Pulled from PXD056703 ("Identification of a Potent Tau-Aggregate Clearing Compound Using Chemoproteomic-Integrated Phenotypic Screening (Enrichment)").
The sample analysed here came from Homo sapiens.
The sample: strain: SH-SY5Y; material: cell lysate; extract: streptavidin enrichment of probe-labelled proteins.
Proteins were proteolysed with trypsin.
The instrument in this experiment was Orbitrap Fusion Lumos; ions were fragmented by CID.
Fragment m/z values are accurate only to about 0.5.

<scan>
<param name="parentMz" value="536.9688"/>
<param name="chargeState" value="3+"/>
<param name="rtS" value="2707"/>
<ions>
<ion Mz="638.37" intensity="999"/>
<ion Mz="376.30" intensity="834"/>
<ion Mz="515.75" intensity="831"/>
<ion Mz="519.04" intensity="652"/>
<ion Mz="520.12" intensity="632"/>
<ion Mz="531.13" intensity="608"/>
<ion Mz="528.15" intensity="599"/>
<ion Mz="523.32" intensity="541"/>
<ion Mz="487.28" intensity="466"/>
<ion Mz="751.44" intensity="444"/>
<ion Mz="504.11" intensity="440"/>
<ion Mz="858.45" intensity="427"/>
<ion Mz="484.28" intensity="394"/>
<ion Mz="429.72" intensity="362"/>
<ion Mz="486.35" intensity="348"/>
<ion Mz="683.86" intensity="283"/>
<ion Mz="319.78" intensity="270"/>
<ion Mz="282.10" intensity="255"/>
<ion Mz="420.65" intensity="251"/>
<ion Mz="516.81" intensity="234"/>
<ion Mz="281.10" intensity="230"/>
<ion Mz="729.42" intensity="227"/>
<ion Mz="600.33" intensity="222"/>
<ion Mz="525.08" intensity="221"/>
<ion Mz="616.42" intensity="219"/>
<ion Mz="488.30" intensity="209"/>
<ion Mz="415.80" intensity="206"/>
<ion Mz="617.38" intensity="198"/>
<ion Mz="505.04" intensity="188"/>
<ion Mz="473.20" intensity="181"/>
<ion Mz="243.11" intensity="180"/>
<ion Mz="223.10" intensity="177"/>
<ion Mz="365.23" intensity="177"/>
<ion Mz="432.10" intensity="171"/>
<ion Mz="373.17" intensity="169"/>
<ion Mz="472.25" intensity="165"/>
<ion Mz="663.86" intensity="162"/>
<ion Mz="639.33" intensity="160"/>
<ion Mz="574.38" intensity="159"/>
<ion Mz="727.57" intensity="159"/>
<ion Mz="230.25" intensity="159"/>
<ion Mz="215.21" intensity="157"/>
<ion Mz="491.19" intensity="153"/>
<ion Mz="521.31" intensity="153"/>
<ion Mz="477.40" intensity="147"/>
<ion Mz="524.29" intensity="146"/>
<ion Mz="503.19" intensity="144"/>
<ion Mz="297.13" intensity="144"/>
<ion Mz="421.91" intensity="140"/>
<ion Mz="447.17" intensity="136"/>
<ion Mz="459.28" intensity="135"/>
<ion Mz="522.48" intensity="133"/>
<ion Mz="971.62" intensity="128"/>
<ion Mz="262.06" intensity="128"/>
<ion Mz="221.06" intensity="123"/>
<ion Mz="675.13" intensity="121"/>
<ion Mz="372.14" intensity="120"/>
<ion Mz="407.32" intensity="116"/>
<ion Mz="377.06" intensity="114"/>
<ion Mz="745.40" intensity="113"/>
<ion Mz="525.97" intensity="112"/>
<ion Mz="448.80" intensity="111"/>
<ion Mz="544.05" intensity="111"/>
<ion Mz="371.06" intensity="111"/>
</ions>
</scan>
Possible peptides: {"IEK[+229.1629]EELDM[+15.9949]K[+229.1629]": "high"}
Precursor mass error: -0.0 ppm | Matched intensity: 40% | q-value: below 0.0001 | Species: Homo sapiens | Neutral mass: 1607.885 Da | Order not shown by the fragments: I1-E2
Identified fragments: {"y3": 638.37, "y1": 376.30, "parent-H2O 3+": 531.13, "y2": 523.32, "y4": 751.44, "b5": 858.45, "b5 2+": 429.72, "b6 2+": 486.35, "y7 2+": 683.86, "y3 2+": 319.78, "b4": 729.42, "b3": 600.33, "b2": 243.11, "b4 2+": 365.23, "y3 iso1": 639.33, "a2": 215.21, "b6-H2O 2+": 477.40, "y2 iso1": 524.29, "b6": 971.62, "b7 2+": 544.05}